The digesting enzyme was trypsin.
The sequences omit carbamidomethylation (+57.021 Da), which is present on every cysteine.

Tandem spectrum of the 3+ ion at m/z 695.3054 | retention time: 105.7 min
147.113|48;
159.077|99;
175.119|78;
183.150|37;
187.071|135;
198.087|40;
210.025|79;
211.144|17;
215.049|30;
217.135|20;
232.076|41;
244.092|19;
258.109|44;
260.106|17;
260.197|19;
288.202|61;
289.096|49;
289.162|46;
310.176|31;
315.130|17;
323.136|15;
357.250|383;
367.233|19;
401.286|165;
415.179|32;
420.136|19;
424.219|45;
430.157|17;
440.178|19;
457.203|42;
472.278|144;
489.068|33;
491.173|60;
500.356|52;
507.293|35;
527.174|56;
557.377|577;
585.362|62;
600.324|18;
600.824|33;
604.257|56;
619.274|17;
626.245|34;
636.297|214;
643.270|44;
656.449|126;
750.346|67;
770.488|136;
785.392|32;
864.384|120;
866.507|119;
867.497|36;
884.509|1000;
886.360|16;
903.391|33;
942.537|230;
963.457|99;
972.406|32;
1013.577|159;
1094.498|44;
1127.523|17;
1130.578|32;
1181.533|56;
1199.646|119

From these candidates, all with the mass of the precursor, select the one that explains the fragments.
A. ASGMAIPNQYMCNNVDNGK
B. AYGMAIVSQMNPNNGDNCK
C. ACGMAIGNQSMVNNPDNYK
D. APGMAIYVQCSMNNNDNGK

The answer is C.

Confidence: good
What each peak is: 147.11: y1 | 232.08: b2 | 289.10: b3 | 310.18: y2 | 420.14: b4 | 424.22: y3 | 491.17: b5 | 604.26: b6 | 619.27: y5-NH3 | 636.30: y5 | 643.27: b7-H2O | 750.35: y6 | 864.38: y7 | 886.36: b9-NH3 | 903.39: b9 | 963.46: y8 | 972.41: b10-H2O | 1094.50: y9 | 1181.53: y10